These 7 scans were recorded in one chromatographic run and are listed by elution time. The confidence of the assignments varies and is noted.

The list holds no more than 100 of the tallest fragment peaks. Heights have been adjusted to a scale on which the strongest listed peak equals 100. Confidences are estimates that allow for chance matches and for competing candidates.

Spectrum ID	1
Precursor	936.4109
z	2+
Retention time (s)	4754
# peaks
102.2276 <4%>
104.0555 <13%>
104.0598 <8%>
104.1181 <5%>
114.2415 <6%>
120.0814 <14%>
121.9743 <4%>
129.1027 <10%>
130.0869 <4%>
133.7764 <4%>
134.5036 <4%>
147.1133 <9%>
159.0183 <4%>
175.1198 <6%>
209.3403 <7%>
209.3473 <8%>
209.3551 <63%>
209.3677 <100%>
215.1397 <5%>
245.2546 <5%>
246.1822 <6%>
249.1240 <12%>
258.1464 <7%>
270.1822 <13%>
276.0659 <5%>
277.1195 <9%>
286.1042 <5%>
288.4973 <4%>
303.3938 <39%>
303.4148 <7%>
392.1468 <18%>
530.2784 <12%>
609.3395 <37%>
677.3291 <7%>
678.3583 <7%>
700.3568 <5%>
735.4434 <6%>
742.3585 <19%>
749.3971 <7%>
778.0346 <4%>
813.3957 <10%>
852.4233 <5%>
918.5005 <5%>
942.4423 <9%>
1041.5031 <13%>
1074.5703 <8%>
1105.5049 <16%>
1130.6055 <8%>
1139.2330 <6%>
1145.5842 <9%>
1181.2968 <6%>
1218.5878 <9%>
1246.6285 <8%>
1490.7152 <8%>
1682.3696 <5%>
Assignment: FEDC(cam)TLYEAPDHM(ox)VK via the M+1 peak (98%)
Mods: carbamidomethylation on C4 and oxidation on M13 | Formula: C81H119N19O28S2
Peak identities: {"742.36": "y6", "392.15": "b3", "1105.50": "y9", "120.08": "immonium F", "104.06": "immonium M", "1041.50": "y9-CH4SO", "249.12": "a2", "530.28": "y4", "813.40": "y7", "129.10": "y1-H2O", "1218.59": "y10", "277.12": "b2", "147.11": "y1", "942.44": "y8", "749.40": "y7-CH4SO", "678.36": "y6-CH4SO", "246.18": "y2", "130.09": "y1-NH3"}

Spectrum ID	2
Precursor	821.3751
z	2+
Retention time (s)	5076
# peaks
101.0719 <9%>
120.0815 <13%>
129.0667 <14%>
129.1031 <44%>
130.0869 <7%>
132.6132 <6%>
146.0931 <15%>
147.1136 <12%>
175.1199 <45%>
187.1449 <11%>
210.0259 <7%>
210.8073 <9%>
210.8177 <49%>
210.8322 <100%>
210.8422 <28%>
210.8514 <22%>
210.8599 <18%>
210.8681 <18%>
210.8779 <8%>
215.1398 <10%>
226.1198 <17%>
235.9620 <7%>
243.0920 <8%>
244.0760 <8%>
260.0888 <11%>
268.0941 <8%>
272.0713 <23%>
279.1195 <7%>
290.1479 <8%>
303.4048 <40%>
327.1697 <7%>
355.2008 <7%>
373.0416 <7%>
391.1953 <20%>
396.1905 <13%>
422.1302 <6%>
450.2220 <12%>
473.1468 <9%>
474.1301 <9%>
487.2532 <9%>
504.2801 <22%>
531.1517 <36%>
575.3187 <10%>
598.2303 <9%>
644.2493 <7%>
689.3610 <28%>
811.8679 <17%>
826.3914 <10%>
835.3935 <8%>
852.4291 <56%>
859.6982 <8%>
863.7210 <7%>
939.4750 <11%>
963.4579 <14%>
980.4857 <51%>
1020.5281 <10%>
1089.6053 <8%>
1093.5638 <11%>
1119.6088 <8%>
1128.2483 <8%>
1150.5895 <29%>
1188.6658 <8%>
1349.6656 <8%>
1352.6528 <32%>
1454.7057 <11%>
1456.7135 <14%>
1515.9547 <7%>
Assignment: QC(cam)SDGLQYNALTDR via the M+1 peak (99%)
Mods: carbamidomethylation on C2 | Formula: C66H105N21O26S
Peak identities: {"852.43": "y7", "980.49": "y8", "175.12": "y1", "531.15": "b5-NH3", "1352.65": "y12", "1150.59": "y10", "689.36": "y6", "272.07": "b2-NH3", "504.28": "y4", "391.20": "y3", "811.87": "precursor-H2O^2", "963.46": "y8-NH3", "1093.56": "y9", "260.09": "int(SDG)", "575.32": "y5", "101.07": "a1", "473.15": "b4-H2O", "487.25": "y4-NH3", "474.13": "b4-NH3", "835.39": "y7-NH3", "290.15": "y2"}

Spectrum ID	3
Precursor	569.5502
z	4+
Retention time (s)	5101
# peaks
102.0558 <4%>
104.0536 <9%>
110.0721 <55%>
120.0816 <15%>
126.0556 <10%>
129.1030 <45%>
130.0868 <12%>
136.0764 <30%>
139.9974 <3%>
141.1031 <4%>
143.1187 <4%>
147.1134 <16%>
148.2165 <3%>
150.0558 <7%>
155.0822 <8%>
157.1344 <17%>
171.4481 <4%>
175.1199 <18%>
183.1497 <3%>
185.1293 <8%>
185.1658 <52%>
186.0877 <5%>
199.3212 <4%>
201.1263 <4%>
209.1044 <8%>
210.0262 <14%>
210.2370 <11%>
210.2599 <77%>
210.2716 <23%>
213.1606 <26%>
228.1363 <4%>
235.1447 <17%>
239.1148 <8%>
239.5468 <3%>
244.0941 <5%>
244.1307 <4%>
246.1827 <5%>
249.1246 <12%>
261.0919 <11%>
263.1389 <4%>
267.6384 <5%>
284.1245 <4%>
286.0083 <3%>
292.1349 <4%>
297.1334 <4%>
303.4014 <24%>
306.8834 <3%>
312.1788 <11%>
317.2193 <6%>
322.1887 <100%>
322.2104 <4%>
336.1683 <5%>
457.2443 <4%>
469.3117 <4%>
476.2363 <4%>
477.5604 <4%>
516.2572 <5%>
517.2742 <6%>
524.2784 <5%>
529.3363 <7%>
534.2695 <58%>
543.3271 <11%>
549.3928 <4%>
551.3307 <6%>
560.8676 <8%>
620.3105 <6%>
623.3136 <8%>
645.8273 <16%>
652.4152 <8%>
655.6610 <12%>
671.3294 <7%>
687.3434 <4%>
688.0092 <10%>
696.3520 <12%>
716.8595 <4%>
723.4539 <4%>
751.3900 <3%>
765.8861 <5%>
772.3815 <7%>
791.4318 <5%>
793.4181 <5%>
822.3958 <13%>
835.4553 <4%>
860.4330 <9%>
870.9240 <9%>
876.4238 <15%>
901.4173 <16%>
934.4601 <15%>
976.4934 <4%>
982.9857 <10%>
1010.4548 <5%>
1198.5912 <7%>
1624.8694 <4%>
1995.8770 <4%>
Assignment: IVPPGEGGRVPNSIETHPDFR via the M+1 peak (90%)
Mods: none | Formula: C100H156N30O31
Peak identities: {"322.19": "y2", "534.27": "y4", "110.07": "immonium H", "185.17": "a2", "213.16": "b2", "175.12": "y1", "901.42": "y7", "934.46": "y17^2", "120.08": "immonium F", "655.66": "y18^3", "688.01": "y19^3", "982.99": "y18^2", "623.31": "y17^3", "671.33": "y5", "772.38": "y6", "516.26": "y4-H2O", "336.17": "y5^2", "267.64": "y4^2", "793.42": "b16-H2O^2", "244.09": "int(GEG)", "284.12": "int(PGE)", "102.06": "immonium E"}

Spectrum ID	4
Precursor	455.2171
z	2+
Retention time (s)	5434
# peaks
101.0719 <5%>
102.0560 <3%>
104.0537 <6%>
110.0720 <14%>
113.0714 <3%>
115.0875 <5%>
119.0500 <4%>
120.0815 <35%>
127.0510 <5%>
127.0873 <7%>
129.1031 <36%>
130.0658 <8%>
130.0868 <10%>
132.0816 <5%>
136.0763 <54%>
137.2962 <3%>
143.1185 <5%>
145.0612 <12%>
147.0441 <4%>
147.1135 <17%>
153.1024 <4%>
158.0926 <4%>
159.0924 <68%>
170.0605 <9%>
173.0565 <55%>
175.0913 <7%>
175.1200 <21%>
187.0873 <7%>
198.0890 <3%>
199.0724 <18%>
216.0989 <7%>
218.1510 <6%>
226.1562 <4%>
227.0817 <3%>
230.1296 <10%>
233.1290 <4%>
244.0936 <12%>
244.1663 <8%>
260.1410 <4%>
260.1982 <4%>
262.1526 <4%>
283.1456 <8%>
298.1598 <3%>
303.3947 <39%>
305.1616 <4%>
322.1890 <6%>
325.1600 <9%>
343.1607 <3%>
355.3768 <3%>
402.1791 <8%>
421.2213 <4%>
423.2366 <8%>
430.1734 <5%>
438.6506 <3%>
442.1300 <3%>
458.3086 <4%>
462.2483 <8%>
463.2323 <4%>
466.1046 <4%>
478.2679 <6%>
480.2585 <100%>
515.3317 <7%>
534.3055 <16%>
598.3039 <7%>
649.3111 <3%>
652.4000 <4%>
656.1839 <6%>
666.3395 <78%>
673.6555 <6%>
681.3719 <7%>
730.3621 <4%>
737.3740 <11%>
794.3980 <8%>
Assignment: N(deam)GAWGTFR (99%)
Mods: deamidation on N1 | Formula: C41H56N12O12
Peak identities: {"480.26": "y4", "666.34": "y5", "159.09": "immonium W", "173.06": "b2", "120.08": "immonium F", "175.12": "y1", "145.06": "a2", "244.09": "b3", "737.37": "y6", "325.16": "y5-NH3^2", "462.25": "y4-H2O", "402.18": "a4", "423.24": "y3", "794.40": "y7", "216.10": "a3", "322.19": "y2", "430.17": "b4", "305.16": "y2-NH3", "463.23": "y4-NH3", "158.09": "y1-NH3", "649.31": "y5-NH3"}

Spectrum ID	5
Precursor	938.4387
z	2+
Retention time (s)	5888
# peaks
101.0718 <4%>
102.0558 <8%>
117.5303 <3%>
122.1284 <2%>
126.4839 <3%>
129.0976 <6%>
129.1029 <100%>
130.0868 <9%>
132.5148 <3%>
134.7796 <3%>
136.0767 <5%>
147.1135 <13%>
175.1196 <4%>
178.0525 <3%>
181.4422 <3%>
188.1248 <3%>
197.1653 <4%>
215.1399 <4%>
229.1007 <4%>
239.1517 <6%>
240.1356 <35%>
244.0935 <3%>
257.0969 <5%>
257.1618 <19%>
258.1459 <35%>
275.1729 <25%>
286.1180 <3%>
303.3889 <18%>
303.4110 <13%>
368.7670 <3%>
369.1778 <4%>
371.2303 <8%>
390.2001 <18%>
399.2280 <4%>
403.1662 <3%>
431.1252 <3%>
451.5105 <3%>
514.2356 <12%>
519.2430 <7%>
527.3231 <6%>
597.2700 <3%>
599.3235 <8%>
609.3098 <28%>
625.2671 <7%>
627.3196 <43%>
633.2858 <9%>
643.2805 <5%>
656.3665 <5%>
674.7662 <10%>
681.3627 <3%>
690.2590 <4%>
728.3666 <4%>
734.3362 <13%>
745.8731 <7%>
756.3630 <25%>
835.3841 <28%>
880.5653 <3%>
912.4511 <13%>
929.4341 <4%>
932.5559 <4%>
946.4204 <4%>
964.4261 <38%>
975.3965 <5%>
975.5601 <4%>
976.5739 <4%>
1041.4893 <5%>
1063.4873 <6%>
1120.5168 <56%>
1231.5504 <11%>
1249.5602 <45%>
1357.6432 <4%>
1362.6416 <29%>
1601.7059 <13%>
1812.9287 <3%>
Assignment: C(pyrocam)IEKLEGVETTNEDQK (75%)
Peak identities: {"129.10": "y1-H2O", "1120.52": "y10", "1249.56": "y11", "627.32": "b5", "964.43": "y8", "258.15": "y2-NH3", "1362.64": "y12", "835.38": "y7", "609.31": "b5-H2O", "756.36": "b6", "275.17": "y2", "257.16": "y2-H2O", "390.20": "y3", "1601.71": "b14", "912.45": "b8", "147.11": "y1", "734.34": "y6", "514.24": "b4", "1231.55": "y11-H2O", "130.09": "y1-NH3", "633.29": "y5", "371.23": "int(IEK)", "102.06": "immonium E", "599.32": "a5", "745.87": "y13^2", "519.24": "y4", "1063.49": "y9", "257.10": "b2", "1041.49": "b9", "728.37": "a6", "229.10": "a2", "1357.64": "b12", "946.42": "y8-H2O", "101.07": "immonium Q", "399.23": "int(LEGV)", "929.43": "precursor-H2O^2", "244.09": "int(NE)"}

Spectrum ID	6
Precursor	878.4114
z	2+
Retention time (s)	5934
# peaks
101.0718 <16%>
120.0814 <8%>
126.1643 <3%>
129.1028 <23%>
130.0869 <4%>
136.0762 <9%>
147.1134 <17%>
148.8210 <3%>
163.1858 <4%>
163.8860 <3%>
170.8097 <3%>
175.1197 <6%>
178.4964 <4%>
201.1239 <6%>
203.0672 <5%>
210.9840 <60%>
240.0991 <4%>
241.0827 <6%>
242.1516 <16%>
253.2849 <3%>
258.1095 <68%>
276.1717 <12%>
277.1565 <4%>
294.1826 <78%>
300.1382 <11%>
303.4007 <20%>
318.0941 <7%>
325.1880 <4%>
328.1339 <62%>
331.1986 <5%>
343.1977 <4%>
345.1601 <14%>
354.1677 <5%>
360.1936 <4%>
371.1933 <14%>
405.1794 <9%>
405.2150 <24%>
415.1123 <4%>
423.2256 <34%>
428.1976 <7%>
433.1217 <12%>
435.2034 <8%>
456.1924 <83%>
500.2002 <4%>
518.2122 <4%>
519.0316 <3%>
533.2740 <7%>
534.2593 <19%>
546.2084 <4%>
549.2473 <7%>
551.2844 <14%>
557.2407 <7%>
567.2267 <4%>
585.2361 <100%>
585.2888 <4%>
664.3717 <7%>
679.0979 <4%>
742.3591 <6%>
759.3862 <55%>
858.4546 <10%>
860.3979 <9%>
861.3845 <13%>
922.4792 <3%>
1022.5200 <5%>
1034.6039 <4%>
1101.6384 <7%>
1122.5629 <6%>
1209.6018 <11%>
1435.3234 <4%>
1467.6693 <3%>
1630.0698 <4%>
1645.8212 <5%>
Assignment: SDDDLSTYVPLNGAC(cam)K via the M+1 peak (90%)
Mods: carbamidomethylation on C15 | Formula: C73H115N19O29S
Peak identities: {"759.39": "y7", "129.10": "y1-H2O", "147.11": "y1", "433.12": "b4", "1209.60": "y11", "858.45": "y8", "136.08": "immonium Y", "435.20": "y4", "318.09": "b3", "549.25": "y5", "1122.56": "y10", "742.36": "y7-NH3", "203.07": "b2", "130.09": "y1-NH3", "546.21": "b5", "518.21": "a5", "415.11": "b4-H2O"}

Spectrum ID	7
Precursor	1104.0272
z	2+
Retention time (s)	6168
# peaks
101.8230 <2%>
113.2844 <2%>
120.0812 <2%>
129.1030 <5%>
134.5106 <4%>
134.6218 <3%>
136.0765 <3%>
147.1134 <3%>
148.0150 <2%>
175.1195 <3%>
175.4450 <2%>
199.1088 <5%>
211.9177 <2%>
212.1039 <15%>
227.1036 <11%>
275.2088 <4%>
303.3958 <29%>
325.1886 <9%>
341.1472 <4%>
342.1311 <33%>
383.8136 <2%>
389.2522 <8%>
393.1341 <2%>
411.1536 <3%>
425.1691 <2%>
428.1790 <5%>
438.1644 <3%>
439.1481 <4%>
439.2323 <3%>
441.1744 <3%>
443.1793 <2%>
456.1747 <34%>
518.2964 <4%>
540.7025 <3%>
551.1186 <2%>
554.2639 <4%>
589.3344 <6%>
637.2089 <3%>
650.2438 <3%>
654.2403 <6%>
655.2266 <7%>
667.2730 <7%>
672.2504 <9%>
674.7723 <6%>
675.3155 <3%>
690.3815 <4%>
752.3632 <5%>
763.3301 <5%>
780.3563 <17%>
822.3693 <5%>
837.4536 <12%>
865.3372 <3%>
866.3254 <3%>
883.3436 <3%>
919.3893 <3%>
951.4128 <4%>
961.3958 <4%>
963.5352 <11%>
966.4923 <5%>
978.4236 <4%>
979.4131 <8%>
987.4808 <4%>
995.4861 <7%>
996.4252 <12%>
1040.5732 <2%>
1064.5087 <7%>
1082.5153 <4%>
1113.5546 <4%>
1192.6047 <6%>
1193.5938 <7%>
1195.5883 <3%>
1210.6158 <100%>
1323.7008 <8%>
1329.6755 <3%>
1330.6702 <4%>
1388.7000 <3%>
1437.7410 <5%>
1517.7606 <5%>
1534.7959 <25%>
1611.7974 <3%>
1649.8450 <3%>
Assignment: DTPEDNPNIPFEFTAENKK via the M+1 peak (99%)
Mods: none | Formula: C97H144N24O35 | Protein: GH08937p (ND-24, Q7JYN2)
Peak identities: {"1210.62": "y10", "456.17": "int(PEDN)", "342.13": "int(PED)", "1534.80": "y13", "212.10": "int(NP)", "996.43": "b9", "837.45": "y7", "227.10": "int(PE)", "325.19": "int(PNI)", "672.25": "b6", "979.41": "b9-NH3", "389.25": "y3", "1323.70": "y11", "995.49": "y17^2", "655.23": "b6-NH3", "1193.59": "y10-NH3", "667.27": "int(PEDNPN)", "589.33": "y5", "1192.60": "y10-H2O", "654.24": "b6-H2O", "1517.76": "y13-NH3", "1437.74": "y12", "966.49": "y8", "199.11": "int(TP)", "129.10": "y1-H2O", "690.38": "y6", "1113.55": "y9", "518.30": "y4", "978.42": "b9-H2O", "275.21": "y2", "865.34": "b8-H2O", "883.34": "b8", "866.33": "b8-NH3", "441.17": "int(DNPN)", "439.23": "int(NPNI)", "147.11": "y1", "443.18": "b4", "425.17": "b4-H2O", "120.08": "immonium F"}

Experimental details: The material is from Drosophila melanogaster. The study maps mitochondrial protein methylation in Drosophila larvae using stable isotope labelling of amino acids in flies (methyl-SILAF) on holidic food. These runs appear to test whether folate species contribute methyl groups to proteins: larvae were fed heavy-labelled serine and total lysates were compared with a background run. Protein cleavage by trypsin. Ions fragmented via HCD.